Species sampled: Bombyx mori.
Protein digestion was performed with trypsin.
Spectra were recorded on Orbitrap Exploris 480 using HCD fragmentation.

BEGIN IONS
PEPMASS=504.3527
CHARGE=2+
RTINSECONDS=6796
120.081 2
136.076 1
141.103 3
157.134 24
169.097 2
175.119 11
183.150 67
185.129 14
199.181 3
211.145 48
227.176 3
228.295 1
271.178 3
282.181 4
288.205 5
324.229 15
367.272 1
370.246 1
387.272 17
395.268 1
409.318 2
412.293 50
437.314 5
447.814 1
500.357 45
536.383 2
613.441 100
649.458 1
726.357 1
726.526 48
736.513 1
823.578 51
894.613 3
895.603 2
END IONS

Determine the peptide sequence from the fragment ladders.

The precursor's neutral mass is 1006.691 Da, given m/z 504.3527 and charge 2+.

y series, read from the C-terminus, starting from water plus a proton (19.018):
y1 175.119: +156.101 = R
y2 288.205: +113.086 = L/I
y3 387.272: +99.067 = V
y4 500.357: +113.085 = L/I
y5 613.441: +113.084 = L/I
y6 726.526: +113.085 = L/I
y7 823.578: +97.052 = P
y8 894.613: +71.035 = A
From the last y ion to the whole peptide (MH+): 113.09 = L/I

b series, N-terminal residue first, counted from a proton (1.007):
b2 185.129: +184.122 = perhaps A + L/I (order unknown)
b3 282.181: +97.052 = P
b4 395.268: +113.087 = L/I

The peptide comes out as LAPLLLVLR, calculated mass 1006.690 Da. The masses do not tell L from I, so that choice is not read from the ladders.

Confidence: 0.99
Peak annotations: 613.441 y5, 183.150 int(PL-CO), 823.578 y7, 412.293 y7++, 211.145 int(PL), 726.526 y6, 500.357 y4, 157.134 a2, 387.272 y3, 324.229 int(PLL), 185.129 b2, 175.119 y1, 288.205 y2, 437.314 int(PLLL), 282.181 b3, 894.613 y8, 199.181 int(LL-CO), 227.176 int(LL), 271.178 y2-NH3, 141.103 int(AP-CO), 536.383 int(PLLLV), 169.097 int(AP), 395.268 b4, 447.814 y8++, 370.246 y3-NH3, 367.272 a4